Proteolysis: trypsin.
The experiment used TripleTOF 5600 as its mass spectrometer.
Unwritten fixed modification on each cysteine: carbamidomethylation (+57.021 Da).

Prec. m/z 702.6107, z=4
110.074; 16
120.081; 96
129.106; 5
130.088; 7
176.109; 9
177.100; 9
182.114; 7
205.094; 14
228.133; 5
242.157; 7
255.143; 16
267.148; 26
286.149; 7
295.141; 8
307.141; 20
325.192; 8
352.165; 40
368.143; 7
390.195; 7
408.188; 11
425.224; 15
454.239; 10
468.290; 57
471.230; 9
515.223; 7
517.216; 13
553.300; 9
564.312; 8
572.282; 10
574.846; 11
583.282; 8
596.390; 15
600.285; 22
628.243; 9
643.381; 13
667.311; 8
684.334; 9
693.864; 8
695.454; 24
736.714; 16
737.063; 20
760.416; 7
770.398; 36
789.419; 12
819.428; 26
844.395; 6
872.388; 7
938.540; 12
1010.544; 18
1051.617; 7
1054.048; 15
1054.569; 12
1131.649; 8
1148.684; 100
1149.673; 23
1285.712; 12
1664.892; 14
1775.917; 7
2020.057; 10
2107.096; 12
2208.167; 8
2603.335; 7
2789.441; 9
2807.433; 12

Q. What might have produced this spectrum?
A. GFFFTTSGGLQSYEHPLNEVKPVPR (confident, 99%)

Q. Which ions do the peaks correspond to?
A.
- imm H, 110.07
- imm F, 120.08
- a2, 177.10
- b2, 205.09
- int. LN, 228.13
- y2-NH3, 255.14
- b3, 352.17
- y4, 468.29
- int. PLNEV, 553.30
- a5, 572.28
- y10^2, 574.85
- y5, 596.39
- b5, 600.29
- y11^2, 643.38
- y6, 695.45
- y20^3, 736.71
- y21^3, 770.40
- y13^2, 789.42
- y22^3, 819.43
- y8, 938.54
- y18^2, 1010.54
- y9, 1051.62
- y19^2, 1054.05
- y10-NH3, 1131.65
- y10, 1148.68
- y14, 1664.89
- y15-NH3, 1775.92
- y18, 2020.06
- y19, 2107.10
- y20, 2208.17
- y23, 2603.34

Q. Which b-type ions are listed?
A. b2, b3 and b5.

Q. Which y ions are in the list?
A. y4, y5, y6, y8, y9, y10, y11, y13, y14, y18, y19, y20, y21, y22 and y23.